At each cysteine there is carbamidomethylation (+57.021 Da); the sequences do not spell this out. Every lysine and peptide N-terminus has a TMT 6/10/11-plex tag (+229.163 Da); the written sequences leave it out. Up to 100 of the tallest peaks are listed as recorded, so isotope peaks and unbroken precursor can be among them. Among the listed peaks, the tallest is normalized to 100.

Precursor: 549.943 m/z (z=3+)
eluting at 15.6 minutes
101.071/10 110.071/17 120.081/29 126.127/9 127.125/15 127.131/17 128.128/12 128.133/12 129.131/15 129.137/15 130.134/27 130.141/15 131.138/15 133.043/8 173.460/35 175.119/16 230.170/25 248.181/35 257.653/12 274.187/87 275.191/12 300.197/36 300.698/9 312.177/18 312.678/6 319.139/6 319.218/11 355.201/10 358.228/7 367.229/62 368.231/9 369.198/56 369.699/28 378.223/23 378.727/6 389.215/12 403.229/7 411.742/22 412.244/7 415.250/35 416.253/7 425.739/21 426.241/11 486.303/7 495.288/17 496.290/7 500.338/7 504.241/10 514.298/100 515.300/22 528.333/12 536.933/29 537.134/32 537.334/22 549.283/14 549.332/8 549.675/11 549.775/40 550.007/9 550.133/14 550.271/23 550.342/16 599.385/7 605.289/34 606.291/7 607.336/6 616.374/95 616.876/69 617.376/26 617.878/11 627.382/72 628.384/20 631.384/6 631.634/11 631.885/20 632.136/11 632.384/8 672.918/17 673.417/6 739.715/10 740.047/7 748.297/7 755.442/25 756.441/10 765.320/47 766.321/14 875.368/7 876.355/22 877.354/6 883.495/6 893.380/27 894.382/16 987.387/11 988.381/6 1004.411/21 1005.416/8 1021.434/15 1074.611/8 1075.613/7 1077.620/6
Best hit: HFIQQCTDDVR 0.99
Mods: only the fixed ones | Matched intensity: 50% | Backbone bonds with an ion: 10 of 10 | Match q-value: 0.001 | Organism: Homo sapiens | Precursor neutral mass: 1646.807 Da
Interpreted peaks:
101.071,imm Q
110.071,imm H
120.081,imm F
126.127,reporter
127.125,reporter
127.131,reporter
128.128,reporter
128.133,reporter
129.131,reporter
129.137,reporter
130.134,reporter
130.141,reporter
131.138,reporter
133.043,imm C(cam)
175.119,y1
230.170,whole tag
257.653,b2^2
274.187,y2
275.191,y2+i
367.229,b1
368.231,b1+i
378.223,b4^2
378.727,b4^2+i
389.215,y3
486.303,a2
504.241,y4
514.298,b2
515.300,b2+i
599.385,a3
605.289,y5
606.291,y5+i
627.382,b3
628.384,b3+i
748.297,y6-17
755.442,b4
756.441,b4+i
765.320,y6
766.321,y6+i
875.368,y7-18
876.355,y7-17
877.354,y7-17+i
883.495,b5
893.380,y7
894.382,y7+i
1004.411,y8-17
1005.416,y8-17+i
1021.434,y8

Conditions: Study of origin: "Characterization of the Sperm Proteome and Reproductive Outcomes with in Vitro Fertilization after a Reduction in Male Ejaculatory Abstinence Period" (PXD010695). The sample is from Homo sapiens. Recorded for this sample: material: sperm from semen; clinical group: normal. For digestion, trypsin was used. Fragment spectra were generated by HCD and measured on Orbitrap Fusion.